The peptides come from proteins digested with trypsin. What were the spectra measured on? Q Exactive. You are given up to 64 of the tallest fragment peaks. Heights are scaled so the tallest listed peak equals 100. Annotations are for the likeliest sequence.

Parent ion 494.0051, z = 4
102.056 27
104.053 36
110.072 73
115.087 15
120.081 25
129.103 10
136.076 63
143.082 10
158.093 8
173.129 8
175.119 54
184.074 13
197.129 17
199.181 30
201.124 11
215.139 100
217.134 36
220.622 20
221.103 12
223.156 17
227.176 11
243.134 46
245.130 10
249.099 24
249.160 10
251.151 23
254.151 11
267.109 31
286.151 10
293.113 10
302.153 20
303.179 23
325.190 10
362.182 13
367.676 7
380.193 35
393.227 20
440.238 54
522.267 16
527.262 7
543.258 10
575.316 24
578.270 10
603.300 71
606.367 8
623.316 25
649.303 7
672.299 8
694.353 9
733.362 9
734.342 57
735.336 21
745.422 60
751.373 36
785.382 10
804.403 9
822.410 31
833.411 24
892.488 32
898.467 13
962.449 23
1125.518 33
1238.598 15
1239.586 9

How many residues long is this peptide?
It has 15 residues.

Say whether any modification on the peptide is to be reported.
Negative.

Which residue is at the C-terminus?
R = arginine.

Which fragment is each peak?
215.139 a2
110.072 Imm-H
603.300 y4
136.076 Imm-Y
734.342 y5
175.119 y1
440.238 y3
243.134 b2
104.053 Imm-M
380.193 int. IEH
1125.518 y8
267.109 int. EH
199.181 int. LI-CO
102.056 Imm-E
833.411 y6
249.099 int. EH-H2O
303.179 y2
962.449 y7
251.151 int. HL
302.153 y4(2+)
220.622 y3(2+)
223.156 int. HL-CO
1238.598 y9
362.182 int. IEH-H2O
227.176 int. LI
286.151 y2-NH3
543.258 int. EHLY
293.113 int. YE
158.093 y1-NH3
367.676 y5(2+)

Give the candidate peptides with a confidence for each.
1) LELIEHLYEVMYHQR	0.99

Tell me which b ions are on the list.
b2.